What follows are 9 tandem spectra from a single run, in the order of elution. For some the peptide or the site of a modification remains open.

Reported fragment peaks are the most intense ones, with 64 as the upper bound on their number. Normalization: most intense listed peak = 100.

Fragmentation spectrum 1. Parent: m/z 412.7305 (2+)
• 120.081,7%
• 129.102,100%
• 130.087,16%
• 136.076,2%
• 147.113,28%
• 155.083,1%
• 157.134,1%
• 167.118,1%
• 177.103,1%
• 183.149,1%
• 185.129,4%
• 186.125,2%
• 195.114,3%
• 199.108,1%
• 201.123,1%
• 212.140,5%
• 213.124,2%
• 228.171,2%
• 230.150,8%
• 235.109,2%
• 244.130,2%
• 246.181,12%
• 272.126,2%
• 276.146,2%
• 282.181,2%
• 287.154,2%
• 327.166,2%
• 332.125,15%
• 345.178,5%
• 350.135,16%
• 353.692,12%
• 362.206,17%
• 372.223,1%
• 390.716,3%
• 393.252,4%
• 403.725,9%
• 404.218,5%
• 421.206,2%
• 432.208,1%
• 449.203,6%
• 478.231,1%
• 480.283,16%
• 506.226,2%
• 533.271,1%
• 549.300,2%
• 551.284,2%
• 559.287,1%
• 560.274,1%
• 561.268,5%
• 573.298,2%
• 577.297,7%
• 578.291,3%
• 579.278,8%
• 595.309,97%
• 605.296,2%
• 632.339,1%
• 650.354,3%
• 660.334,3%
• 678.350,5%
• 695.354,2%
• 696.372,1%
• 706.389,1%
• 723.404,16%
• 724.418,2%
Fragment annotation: 147.113 (y1 +K); 246.181 (y2 +V); 393.252 (y3 +F); 480.283 (y4 +S); 595.309 (y5 +D); 723.404 (y6 +K); 362.206 (y6^2+); 230.150 (b2 +TK); 345.178 (b3 +D); 432.208 (b4 +S); 579.278 (b5 +F); 678.350 (b6 +V); 129.102 (y1-H2O); 130.087 (y1-NH3); 228.171 (y2-H2O); 577.297 (y5-H2O); 353.692 (y6-NH3^2+); 212.140 (b2-H2O); 213.124 (b2-NH3); 327.166 (b3-H2O); 561.268 (b5-H2O); 660.334 (b6-H2O); 551.284 (a5); 650.354 (a6); 403.725 (prec-H2O^2+); 404.218 (prec-NH3^2+); 235.109 (int. SF); 244.130 (int. KD); 332.125 (int. DSF-H2O); 350.135 (int. DSF); 449.203 (int. DSFV); 478.231 (int. KDSF); 120.081 (Imm-F)
Best hit: TKDSFVK, firm
Elemental formula: C37H61N9O12 | Source protein: Walker type ATPase (MMP0593, Q6LZN1) | Location: 243-249

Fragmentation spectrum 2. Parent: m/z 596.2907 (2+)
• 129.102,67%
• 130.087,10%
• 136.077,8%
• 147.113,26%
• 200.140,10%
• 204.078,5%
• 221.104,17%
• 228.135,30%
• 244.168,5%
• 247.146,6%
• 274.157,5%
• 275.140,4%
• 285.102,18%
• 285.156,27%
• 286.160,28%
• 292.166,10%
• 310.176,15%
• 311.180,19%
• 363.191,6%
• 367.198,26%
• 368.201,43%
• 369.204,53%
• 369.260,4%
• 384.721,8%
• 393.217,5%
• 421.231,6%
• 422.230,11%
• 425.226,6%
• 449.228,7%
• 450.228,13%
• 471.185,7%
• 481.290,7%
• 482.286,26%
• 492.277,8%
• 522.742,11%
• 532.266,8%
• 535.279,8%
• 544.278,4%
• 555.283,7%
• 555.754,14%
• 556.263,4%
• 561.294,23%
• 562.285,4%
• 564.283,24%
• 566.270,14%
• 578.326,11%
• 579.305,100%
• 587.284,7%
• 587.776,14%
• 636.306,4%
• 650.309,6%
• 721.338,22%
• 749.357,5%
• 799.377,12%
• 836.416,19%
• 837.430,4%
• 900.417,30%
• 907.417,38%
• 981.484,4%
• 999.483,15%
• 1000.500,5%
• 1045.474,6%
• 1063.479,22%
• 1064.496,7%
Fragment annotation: 147.113 (y1 +K); 636.306 (y5); 900.417 (y7 +TY); 1063.479 (y8 +Y); 292.166 (b2 +KY); 393.217 (b3 +T); 799.377 (b6 +YNE); 1045.474 (b8 +M[Oxidation]V); 129.102 (y1-H2O); 130.087 (y1-NH3); 836.416 (y7-CH4SO); 999.483 (y8-CH4SO); 274.157 (b2-H2O); 275.140 (b2-NH3); 587.284 (prec-H2O^2+); 587.776 (prec-NH3^2+); 136.077 (Imm-Y)
Best hit: KYTYNEM[Oxidation]VK, firm
Elemental formula: C53H82N12O17S | Source protein: Alanine--tRNA ligase (alaS, P61710) | Location: 58-66
Probably co-isolated: M[Oxidation]HWADATSEK [z=2] - 285.102 (b2); 363.191 (y3); 471.185 (b3); 535.279 (y5); 721.338 (y7); 907.417 (y8)

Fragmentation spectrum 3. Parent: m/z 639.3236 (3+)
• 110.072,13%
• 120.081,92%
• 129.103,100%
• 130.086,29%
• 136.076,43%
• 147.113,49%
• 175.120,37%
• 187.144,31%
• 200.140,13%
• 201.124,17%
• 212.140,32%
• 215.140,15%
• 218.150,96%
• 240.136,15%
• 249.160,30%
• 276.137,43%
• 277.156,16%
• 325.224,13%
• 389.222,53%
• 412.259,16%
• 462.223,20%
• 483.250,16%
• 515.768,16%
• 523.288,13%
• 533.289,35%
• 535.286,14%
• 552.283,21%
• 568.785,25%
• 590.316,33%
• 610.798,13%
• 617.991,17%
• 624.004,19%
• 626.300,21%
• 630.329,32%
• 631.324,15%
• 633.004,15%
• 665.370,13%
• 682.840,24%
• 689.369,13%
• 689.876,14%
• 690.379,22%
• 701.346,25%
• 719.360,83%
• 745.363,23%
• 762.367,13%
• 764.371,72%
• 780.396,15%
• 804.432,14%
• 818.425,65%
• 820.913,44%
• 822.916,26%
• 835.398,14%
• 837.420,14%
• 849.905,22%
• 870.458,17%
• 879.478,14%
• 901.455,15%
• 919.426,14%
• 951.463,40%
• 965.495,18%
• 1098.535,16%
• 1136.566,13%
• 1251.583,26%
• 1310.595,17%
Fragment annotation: 147.113 (y1 +K); 218.150 (y2 +A); 462.223 (y4 +ED); 590.316 (y5 +K); 719.360 (y6 +E); 818.425 (y7 +V); 965.495 (y8 +F); 483.250 (y8^2+); 1136.566 (y10 +GN); 568.785 (y10^2+); 1251.583 (y11 +D); 626.300 (y11^2+); 682.840 (y12^2+ +L); 764.371 (y13^2+ +Y); 820.913 (y14^2+ +I); 276.137 (b2 +M[Oxidation]K); 389.222 (b3 +I); 552.283 (b4 +Y); 665.370 (b5 +L); 780.396 (b6 +D); 837.420 (b7 +G); 951.463 (b8 +N); 1098.535 (b9 +F); 849.905 (b14^2+); 129.103 (y1-H2O); 130.086 (y1-NH3); 200.140 (y2-H2O); 201.124 (y2-NH3); 701.346 (y6-H2O); 212.140 (b2-CH4SO); 325.224 (b3-CH4SO); 617.991 (prec-CH4SO^3+); 249.160 (int. IY-CO); 277.156 (int. IY); 120.081 (Imm-F); 136.076 (Imm-Y)
Best hit: M[Oxidation]KIYLDGNFVEKEDAK, firm
Elemental formula: C85H134N20O28S | Source protein: Branched-chain-amino-acid aminotransferase (ilvE, Q6M0Y6) | Location: 1-16

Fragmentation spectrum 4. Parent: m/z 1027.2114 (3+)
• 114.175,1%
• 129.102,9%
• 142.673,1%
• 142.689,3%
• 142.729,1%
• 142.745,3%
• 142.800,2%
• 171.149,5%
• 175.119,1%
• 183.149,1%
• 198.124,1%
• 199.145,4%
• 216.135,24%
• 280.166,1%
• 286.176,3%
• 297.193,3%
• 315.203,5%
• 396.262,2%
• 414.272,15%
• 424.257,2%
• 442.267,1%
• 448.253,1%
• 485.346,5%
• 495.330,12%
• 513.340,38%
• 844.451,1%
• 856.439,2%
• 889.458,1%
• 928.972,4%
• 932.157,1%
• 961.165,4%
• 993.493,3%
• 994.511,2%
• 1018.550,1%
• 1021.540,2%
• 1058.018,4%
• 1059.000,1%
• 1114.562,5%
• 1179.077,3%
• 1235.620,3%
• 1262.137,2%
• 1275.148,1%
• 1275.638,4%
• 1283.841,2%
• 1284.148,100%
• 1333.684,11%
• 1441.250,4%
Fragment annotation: 175.119 (y1 +R); 448.253 (y4 +TTA); 844.451 (y8); 928.972 (y17^2+); 993.493 (y18^2+ +E); 1058.018 (y19^2+ +E); 1114.562 (y20^2+ +I); 1179.077 (y21^2+ +E); 1235.620 (y22^2+ +L); 1284.148 (y23^2+ +P); 1333.684 (y24^2+ +V); 932.157 (y25^3+ +K); 1441.250 (y26^2+ +S); 961.165 (y26^3+); 199.145 (b2 +VV); 286.176 (b3 +S); 414.272 (b4 +K); 513.340 (b5 +V); 1275.148 (y23-H2O^2+); 1275.638 (y23-NH3^2+); 396.262 (b4-H2O); 495.330 (b5-H2O); 171.149 (a2); 485.346 (a5); 1021.540 (prec-NH3^3+); 198.124 (int. SK-H2O); 216.135 (int. SK); 297.193 (int. VSK-H2O); 315.203 (int. VSK)
Best hit: VVSKVPLEIEEGNNMRPELTPAVETTAR, good
Elemental formula: C132H223N37O45S | Source protein: Flagella accessory protein D (flaD, Q6LWN9) | Location: 177-204

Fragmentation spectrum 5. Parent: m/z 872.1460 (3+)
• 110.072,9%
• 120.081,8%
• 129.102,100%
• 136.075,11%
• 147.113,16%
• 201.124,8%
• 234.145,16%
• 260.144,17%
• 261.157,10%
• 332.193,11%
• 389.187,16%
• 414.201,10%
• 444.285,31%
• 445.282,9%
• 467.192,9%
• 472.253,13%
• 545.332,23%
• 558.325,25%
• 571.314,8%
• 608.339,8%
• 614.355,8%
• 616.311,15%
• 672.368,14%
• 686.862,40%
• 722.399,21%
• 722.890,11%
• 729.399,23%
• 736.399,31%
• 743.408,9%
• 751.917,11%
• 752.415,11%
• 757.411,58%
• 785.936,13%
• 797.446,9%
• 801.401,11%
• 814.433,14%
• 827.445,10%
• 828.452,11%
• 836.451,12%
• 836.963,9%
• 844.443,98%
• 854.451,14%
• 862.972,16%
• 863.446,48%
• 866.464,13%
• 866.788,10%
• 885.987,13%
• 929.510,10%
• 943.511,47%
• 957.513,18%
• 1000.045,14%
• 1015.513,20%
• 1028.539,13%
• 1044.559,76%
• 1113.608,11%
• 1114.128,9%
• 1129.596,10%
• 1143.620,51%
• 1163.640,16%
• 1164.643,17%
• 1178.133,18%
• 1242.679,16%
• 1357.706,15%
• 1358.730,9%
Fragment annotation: 147.113 (y1 +K); 234.145 (y2 +S); 444.285 (y4 +PI); 545.332 (y5 +T); 757.411 (y7 +PD); 844.443 (y8 +S); 943.511 (y9 +V); 472.253 (y9^2+); 1044.559 (y10 +T); 1143.620 (y11 +V); 1242.679 (y12 +V); 1357.706 (y13 +D); 743.408 (y14^2+ +K); 1000.045 (y19^2+); 1113.608 (y21^2+ +QV); 1178.133 (y22^2+ +E); 260.144 (b2 +MK); 389.187 (b3 +E); 616.311 (b5 +QV); 729.399 (b6 +I); 957.513 (b8 +DI); 1028.539 (b9 +A); 1129.596 (b10 +T); 686.862 (b12^2+ +KD); 736.399 (b13^2+ +V); 785.936 (b14^2+ +V); 836.451 (b15^2+ +T); 885.987 (b16^2+ +V); 929.510 (b17^2+ +S); 129.102 (y1-H2O); 414.201 (b7-NH3^2+); 827.445 (b15-H2O^2+); 866.464 (prec-NH3^3+); 201.124 (int. VT)
Best hit: MKEQVIDIATKDVVTVSPDTPISK, firm
Elemental formula: C114H196N28O39S | Source protein: CBS domain-containing protein (MMP1016, Q6LYH5) | Location: 1-24

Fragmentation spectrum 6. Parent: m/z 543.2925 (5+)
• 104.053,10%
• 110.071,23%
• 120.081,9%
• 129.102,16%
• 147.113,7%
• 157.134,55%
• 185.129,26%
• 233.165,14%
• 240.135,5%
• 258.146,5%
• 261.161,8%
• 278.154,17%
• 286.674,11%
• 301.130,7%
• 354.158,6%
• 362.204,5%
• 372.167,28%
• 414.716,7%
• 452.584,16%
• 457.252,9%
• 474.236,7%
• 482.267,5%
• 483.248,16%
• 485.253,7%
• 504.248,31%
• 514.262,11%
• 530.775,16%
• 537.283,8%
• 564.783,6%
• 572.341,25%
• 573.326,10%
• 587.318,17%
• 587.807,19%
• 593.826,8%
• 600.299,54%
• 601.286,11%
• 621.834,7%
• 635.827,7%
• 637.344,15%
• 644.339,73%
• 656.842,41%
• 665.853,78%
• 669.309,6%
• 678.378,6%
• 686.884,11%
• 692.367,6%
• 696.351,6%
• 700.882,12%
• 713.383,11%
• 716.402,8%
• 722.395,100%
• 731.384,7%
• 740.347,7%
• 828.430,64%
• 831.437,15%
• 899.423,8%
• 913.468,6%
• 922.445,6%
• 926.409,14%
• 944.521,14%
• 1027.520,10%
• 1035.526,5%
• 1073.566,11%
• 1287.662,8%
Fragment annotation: 147.113 (y1 +K); 278.154 (y2 +M); 504.248 (y4 +PE); 731.384 (y7 +GAV); 828.430 (y8 +P); 414.716 (y8^2+); 483.248 (y9^2+ +H); 564.783 (y10^2+ +Y); 600.299 (y11^2+ +A); 656.842 (y12^2+ +I); 713.383 (y13^2+ +I); 261.161 (b2 +IF); 530.775 (b9^2+); 587.318 (b10^2+ +L); 1287.662 (b11 +N); 644.339 (b11^2+); 700.882 (b12^2+ +I); 129.102 (y1-H2O); 635.827 (b11-NH3^2+); 692.367 (b12-NH3^2+); 233.165 (a2); 301.130 (int. YH); 372.167 (int. AYH); 485.253 (int. IAYH); 104.053 (Imm-M); 110.071 (Imm-H); 120.081 (Imm-F)
Best hit: IFKDLGRDDLNIIAYHPGAVPEMK, firm
Elemental formula: C123H194N32O35S | Source protein: 5,10-methenyltetrahydromethanopterin hydrogenase (hmd, Q6M0Z1) | Location: 186-209
Probably co-isolated: AIIGSLELDDALNKR [z=3] - 185.129 (b2); 716.402 (y6); 831.437 (y7); 944.521 (y8); 1073.566 (y9)

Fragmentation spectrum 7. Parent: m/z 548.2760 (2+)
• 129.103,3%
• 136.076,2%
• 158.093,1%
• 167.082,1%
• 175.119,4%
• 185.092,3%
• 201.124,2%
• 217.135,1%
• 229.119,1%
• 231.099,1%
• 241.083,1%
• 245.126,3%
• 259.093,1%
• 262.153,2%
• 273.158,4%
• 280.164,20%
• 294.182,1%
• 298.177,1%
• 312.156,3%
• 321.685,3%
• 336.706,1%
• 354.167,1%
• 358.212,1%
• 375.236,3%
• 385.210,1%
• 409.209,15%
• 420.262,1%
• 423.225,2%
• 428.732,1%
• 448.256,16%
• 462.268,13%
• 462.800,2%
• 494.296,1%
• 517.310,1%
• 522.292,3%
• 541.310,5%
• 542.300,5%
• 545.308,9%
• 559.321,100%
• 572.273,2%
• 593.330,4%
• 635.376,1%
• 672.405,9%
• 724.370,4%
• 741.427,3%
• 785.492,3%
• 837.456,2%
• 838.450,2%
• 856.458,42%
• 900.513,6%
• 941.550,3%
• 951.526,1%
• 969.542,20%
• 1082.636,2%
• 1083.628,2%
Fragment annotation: 423.225 (y3 +FEK); 593.330 (y5 +GI); 724.370 (y6 +M); 837.456 (y7 +I); 259.093 (b2 +EE); 129.103 (y1-H2O); 241.083 (b2-H2O); 354.167 (b3-H2O); 231.099 (a2)
Best hit: EEIMGIFEK, good
Elemental formula: C49H78N10O16S | Source protein: 5-formaminoimidazole-4-carboxamide-1-(beta)-D-ribofuranosyl 5'-monophosphate synthetase (purP, Q6LXH8) | Location: 5-13
Probably co-isolated: KGVYPPVDILPSLSR [z=3] - 175.119 (y1); 262.153 (y2); 375.236 (y3); 448.256 (b4); 462.268 (y4); 545.308 (b5); 559.321 (y5); 672.405 (y6); 741.427 (b7); 785.492 (y7); 856.458 (b8); 900.513 (y8); 969.542 (b9)

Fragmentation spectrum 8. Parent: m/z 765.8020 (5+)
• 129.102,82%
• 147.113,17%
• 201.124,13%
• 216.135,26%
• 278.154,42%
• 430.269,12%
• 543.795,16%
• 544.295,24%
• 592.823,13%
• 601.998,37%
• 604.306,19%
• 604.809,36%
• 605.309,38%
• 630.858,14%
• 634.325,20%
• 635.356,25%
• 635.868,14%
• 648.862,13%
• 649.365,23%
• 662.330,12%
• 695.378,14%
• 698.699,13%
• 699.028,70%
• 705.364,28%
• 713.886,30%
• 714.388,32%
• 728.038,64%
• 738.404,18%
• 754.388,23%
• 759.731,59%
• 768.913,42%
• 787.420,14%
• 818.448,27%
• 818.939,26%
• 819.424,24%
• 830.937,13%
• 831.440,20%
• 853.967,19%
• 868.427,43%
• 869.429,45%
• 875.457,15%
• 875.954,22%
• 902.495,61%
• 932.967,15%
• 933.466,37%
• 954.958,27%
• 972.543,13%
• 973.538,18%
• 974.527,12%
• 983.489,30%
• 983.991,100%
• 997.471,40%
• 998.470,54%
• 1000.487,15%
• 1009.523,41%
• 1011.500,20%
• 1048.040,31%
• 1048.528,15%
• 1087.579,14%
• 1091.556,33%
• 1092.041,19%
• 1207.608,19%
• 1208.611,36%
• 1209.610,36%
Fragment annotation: 630.858 (y10^2+); 695.378 (y11^2+ +E); 768.913 (y12^2+ +F); 818.448 (y13^2+ +V); 853.967 (y14^2+ +A); 902.495 (y15^2+ +P); 601.998 (y15^3+); 954.958 (b17^2+); 1011.500 (b18^2+ +L); 1209.610 (b22-H2O^2+)
Best hit: M[Oxidation]NVKVYNLDGSEKGDIELPAVFEAEYRPDLIKR, tentative
Probably co-isolated: ISKTDLEGKNPLEYALQDMK [z=3] - 147.113 (y1); 201.124 (b2); 278.154 (y2); 430.269 (b4); 634.325 (y5); 705.364 (y6); 787.420 (b7); 868.427 (y7); 972.543 (b9); 997.471 (y8); 1207.608 (y10)

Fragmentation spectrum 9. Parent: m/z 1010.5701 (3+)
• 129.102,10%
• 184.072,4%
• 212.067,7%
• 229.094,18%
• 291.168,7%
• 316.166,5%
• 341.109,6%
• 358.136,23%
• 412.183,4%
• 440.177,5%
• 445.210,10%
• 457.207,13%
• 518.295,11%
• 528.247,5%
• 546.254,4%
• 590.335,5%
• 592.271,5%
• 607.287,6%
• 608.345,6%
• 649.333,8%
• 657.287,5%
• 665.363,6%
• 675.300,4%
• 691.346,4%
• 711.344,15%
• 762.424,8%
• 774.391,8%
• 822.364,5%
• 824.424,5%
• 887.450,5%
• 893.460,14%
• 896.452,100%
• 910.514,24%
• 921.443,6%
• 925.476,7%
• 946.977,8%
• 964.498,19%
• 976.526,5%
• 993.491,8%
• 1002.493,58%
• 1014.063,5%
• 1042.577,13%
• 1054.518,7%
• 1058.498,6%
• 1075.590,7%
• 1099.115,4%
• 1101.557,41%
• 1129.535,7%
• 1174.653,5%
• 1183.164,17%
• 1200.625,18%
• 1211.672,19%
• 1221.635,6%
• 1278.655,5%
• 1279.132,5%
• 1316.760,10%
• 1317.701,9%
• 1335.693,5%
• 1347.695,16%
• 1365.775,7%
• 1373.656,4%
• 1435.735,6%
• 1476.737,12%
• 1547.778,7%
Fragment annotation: 607.287 (y5); 976.526 (y8 +QKI); 1075.590 (y9 +V); 1174.653 (y10 +V); 1014.063 (y18^2+); 1042.577 (y19^2+ +G); 1099.115 (y20^2+ +I); 1183.164 (y22^2+ +PA); 1211.672 (y23^2+ +G); 1316.760 (y25^2+ +PL); 608.345 (b7); 665.363 (b8 +G); 762.424 (b9 +P); 129.102 (y1-H2O); 590.335 (b7-H2O)
Best hit: ATAGPPLGPAIGPLGVNIMQVVQKINNMTK, good
Elemental formula: C134H229N37O38S2 | Source protein: Large ribosomal subunit protein uL11 (rpl11, P62445) | Location: 15-44
Probably co-isolated: ETPFAEFVHAMLMGGLGSK [z=2] - 291.168 (y3); 518.295 (y6); 546.254 (b5); 649.333 (y7); 675.300 (b6); 822.364 (b7); 893.460 (y9); 921.443 (b8); 964.498 (y10); 1058.498 (b9); 1101.557 (y11); 1129.535 (b10); 1200.625 (y12); 1347.695 (y13); 1373.656 (b12); 1476.737 (y14); 1547.778 (y15)

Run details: The study covers Nitratidesulfovibrio vulgaris str. Hildenborough and Methanococcus maripaludis S2. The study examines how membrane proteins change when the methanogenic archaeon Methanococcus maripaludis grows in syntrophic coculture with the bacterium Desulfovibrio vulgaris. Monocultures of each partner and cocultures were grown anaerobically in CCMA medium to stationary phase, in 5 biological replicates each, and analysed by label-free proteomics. Sample conditions: treatment: monoculture; material: whole cells; medium: CCMA medium, anaerobic, 37 °C; time: stationary phase. Protease: trypsin. Peptides were fragmented with HCD and the spectra were recorded on Orbitrap Exploris 480.